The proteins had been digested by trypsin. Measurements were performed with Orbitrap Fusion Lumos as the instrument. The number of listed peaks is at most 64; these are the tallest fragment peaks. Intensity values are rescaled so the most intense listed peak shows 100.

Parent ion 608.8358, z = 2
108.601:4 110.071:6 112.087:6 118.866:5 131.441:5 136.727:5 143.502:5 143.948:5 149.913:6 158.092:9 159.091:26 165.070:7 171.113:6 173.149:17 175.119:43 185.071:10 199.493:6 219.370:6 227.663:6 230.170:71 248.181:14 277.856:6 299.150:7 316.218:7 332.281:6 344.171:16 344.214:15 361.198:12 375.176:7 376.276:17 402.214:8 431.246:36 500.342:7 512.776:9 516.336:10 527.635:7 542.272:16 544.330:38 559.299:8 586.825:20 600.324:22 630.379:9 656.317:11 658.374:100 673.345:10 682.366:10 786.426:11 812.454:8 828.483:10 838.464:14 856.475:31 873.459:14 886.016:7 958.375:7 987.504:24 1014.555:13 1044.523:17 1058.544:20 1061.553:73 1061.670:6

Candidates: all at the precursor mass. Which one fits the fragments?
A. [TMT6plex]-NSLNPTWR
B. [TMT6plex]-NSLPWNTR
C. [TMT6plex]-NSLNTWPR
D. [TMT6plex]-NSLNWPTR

(A)
b and y ions matched to peaks: 11 for A, 7 for B, 9 for C and 9 for D.

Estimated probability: 0.99
Explained peaks:
- 112.087: imm R-NH3
- 158.092: y1-NH3
- 159.091: imm W
- 175.119: y1
- 230.170: whole tag
- 316.218: a1
- 344.171: y2-NH3
- 344.214: b1
- 361.198: y2
- 431.246: b2
- 516.336: a3
- 542.272: y4-NH3
- 544.330: b3
- 559.299: y4
- 600.324: precursor-NH3++
- 630.379: a4
- 656.317: y5-NH3
- 658.374: b4
- 673.345: y5
- 786.426: y6
- 828.483: a6
- 838.464: b6-H2O
- 856.475: b6
- 873.459: y7